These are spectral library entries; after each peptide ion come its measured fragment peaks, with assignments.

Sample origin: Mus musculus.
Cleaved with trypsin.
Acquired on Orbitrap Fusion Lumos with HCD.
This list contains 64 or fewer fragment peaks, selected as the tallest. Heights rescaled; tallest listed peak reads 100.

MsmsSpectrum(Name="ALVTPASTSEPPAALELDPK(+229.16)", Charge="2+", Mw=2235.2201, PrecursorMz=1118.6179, peakList=[(141.102,2,"PA-CO internal"),(157.133,6,"a2"),(169.097,5,"PA internal"),(174.160,1),(175.119,1),(178.197,3),(178.204,17),(185.128,9,"b2"),(201.123,4,"VT internal"),(230.170,8,"tag ion"),(238.119,3,"PAS-H2O internal"),(240.134,3,"PAA internal"),(256.129,5,"PAS internal"),(266.150,3,"PPA internal"),(270.145,2,"TPA internal"),(284.197,3,"b3"),(296.124,2),(314.208,2,"LVT internal"),(321.156,2),(329.182,1),(337.187,4,"PPAA internal"),(339.166,5),(353.218,1,"PAAL internal"),(357.177,3,"TPAS internal"),(376.276,7,"y1"),(385.244,4,"b4"),(408.188,1),(422.276,2),(426.198,1),(450.271,3,"PPAAL internal"),(454.267,2),(472.326,3),(473.328,100,"y2"),(473.355,2),(537.230,2),(541.297,2),(545.257,2),(551.320,2),(555.241,3),(573.251,1,"PASTSE internal"),(579.314,5,"PPAALE internal"),(588.355,6,"y3"),(595.347,1,"PAALEL internal"),(640.376,10),(664.402,2),(692.398,3),(701.439,4,"y4"),(710.372,2),(759.904,3),(807.424,25),(830.482,4,"y5"),(943.565,5,"y6"),(951.513,1),(1014.602,3,"y7"),(1064.598,2),(1085.641,2,"y8"),(1095.620,2),(1182.693,5,"y9"),(1261.737,1,"y10-H2O"),(1279.746,20,"y10"),(1390.780,1,"y11-H2O"),(1408.789,2,"y11"),(1495.818,2,"y12"),(1596.858,1,"y13")])
Posterior probability: 99%